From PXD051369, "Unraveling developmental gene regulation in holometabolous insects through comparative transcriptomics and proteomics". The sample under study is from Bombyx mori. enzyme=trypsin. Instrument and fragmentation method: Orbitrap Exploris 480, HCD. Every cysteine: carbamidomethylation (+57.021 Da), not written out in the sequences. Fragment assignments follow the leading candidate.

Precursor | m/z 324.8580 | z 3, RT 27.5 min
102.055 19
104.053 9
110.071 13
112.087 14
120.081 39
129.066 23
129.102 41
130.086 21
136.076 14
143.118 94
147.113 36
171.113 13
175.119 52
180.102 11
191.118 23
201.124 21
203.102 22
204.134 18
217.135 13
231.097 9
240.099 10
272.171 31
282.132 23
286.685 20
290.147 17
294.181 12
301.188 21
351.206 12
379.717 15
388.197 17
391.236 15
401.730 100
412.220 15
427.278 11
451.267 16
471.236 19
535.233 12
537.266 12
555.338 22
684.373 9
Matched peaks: {"102.055": "immonium E", "112.087": "immonium R-NH3", "143.118": "a2", "171.113": "b2", "175.119": "y1", "286.685": "y4++", "351.206": "y5++", "401.730": "y6++", "427.278": "y3-NH3", "451.267": "y7++", "555.338": "y4-NH3", "684.373": "y5-NH3"}
Likeliest peptide: AVTEQLRR [firm, 99%]
PTMs: none; Elemental formula: C40H73N15O13; Calculated mass: 971.5512 Da; Error: +1.0 ppm; Bond coverage: 5 of 7; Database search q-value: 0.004; Organism: Bombyx mori; Neutral mass: 971.552 Da; Stretches of unproven order: Q5-R7